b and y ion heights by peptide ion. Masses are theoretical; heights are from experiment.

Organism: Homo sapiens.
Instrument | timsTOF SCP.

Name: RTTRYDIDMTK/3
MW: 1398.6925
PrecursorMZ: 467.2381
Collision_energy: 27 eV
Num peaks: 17
248.160 24 y2
258.156 38 b2
339.688 21 b5 2+
359.204 29 b3
379.201 26 y3
397.201 54 b6 2+
453.743 42 b7 2+
494.228 16 y4
511.257 100 b8 2+
515.305 24 b4
576.777 78 b9 2+
607.312 26 y5
622.303 24 y10 2+
627.301 45 b10 2+
722.339 28 y6
793.395 30 b6
1021.506 22 b8

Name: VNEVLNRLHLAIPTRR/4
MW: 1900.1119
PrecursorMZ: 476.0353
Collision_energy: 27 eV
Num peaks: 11
265.164 42 y4 2+
321.706 35 y5 2+
343.161 24 b3
413.767 54 y7 2+
482.296 32 y8 2+
529.320 100 y4
616.889 41 y10 2+
642.405 38 y5
713.442 16 y6
730.452 39 y12 2+
844.508 46 y14 2+

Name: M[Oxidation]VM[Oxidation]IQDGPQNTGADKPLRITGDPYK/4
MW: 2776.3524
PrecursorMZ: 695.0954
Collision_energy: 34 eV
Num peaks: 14
247.111 21 b2
310.176 38 y2
394.146 33 b3
407.229 34 y3
507.231 100 b4
579.277 25 y5
635.289 43 b5
680.325 59 y6
750.316 55 b6
765.917 51 y14 2+
807.338 50 b7
816.441 51 y15 2+
873.463 61 y16 2+
937.492 42 y17 2+

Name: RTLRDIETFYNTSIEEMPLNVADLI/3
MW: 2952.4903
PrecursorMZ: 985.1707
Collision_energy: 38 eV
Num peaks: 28
245.186 60 y2
321.688 56 b5 2+
360.213 43 y3
431.250 44 y4
442.751 48 b7 2+
493.275 64 b8 2+
530.318 70 y5
566.809 66 b9 2+
644.361 61 y6
648.341 21 b10 2+
705.362 51 b11 2+
755.886 53 b12 2+
757.445 23 y7
854.498 54 y8
855.944 61 b14 2+
920.465 57 b15 2+
984.987 52 b16 2+
985.539 34 y9
1050.507 78 b17 2+
1099.033 43 b18 2+
1114.581 7 y10
1155.575 69 b19 2+
1212.597 52 b20 2+
1243.624 25 y11
1262.131 52 b21 2+
1297.650 57 b22 2+
1355.163 100 b23 2+
1411.705 41 b24 2+

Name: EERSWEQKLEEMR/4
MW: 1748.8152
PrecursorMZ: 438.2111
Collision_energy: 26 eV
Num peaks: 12
306.159 37 y2
339.168 81 y5 2+
403.215 86 y6 2+
435.202 54 y3
467.245 82 y7 2+
564.245 100 y4
593.796 46 b9 2+
677.329 63 y5
688.305 27 b5
805.424 24 y6
933.482 46 y7
945.406 21 b7

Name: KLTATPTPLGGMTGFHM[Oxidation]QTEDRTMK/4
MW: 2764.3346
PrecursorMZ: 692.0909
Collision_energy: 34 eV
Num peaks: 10
357.213 100 b7 2+
515.319 13 b5
535.302 52 y4
646.790 87 y10 2+
713.419 60 b7
893.389 29 y15 2+
921.900 68 y16 2+
923.556 56 b9
978.442 67 y17 2+
1026.969 63 y18 2+

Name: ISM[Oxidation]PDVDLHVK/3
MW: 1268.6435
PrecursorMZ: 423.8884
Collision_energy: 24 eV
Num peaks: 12
348.159 73 b3
383.240 47 y3
413.227 100 y7 2+
461.753 86 y8 2+
496.324 71 y4
535.271 9 y9 2+
560.238 52 b5
611.351 47 y5
659.307 19 b6
710.420 27 y6
825.446 99 y7
922.499 76 y8

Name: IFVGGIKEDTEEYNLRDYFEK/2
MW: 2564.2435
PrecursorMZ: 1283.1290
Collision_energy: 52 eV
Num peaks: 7
360.228 94 b3
423.224 100 y3
587.355 56 b6
701.314 91 y5
715.450 48 b7
844.493 11 b8
959.520 78 b9

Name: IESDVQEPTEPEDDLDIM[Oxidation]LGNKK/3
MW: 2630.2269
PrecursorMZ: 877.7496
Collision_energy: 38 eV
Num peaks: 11
544.261 88 b5
672.320 37 b6
801.362 36 b7
816.893 94 y14 2+
819.476 39 y7
898.415 90 b8
915.943 69 y16 2+
980.464 100 y17 2+
1044.494 74 y18 2+
1094.028 49 y19 2+
1195.057 69 y21 2+